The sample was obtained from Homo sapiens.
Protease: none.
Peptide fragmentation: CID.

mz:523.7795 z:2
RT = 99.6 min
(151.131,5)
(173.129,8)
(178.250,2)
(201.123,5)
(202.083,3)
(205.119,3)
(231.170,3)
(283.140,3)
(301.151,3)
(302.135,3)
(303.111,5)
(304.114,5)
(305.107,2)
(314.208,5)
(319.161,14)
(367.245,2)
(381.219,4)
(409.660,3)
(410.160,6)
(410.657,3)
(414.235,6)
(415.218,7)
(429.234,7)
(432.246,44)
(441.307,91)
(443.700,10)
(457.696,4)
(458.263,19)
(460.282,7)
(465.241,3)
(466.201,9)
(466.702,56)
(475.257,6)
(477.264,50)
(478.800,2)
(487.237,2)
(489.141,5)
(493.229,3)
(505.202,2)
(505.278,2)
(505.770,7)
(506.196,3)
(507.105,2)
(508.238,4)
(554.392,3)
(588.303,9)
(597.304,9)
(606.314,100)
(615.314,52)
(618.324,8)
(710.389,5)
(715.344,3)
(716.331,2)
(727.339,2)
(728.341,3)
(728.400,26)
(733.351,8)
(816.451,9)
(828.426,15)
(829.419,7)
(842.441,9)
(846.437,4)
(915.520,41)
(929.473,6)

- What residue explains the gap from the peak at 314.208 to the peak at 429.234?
  The spacing comes out at 115.026. That corresponds to aspartate (D), residue mass 115.027.

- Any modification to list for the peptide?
  No, none.

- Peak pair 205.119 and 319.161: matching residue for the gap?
  Subtraction gives 114.042, which matches the residue mass of asparagine (N) (114.043).

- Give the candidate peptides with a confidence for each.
  * SIIDWLNSV [very high, 99%]

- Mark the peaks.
  y2+ (205.119); y3+ (319.161); y4+ (432.246); y5+ (618.324); y6+ (733.351); y7+ (846.437); b2+ (201.123); b3+ (314.208); b4+ (429.234); b5+ (615.314); b6+ (728.400); b7+ (842.441); b8+ (929.473); y3-H2O+ (301.151); y3-NH3+ (302.135); y4-H2O+ (414.235); y4-NH3+ (415.218); y6-H2O+ (715.344); y6-NH3+ (716.331); y7-H2O+ (828.426); b5-H2O+ (597.304); b6-H2O+ (710.389); a2+ (173.129)
Apparently also in the isolation window: TYLDIPLVI [z=2] - y2+ (231.170); y4+ (441.307); b4+ (493.229); y5+ (554.392); b5+ (606.314); b7+ (816.451); b8+ (915.520)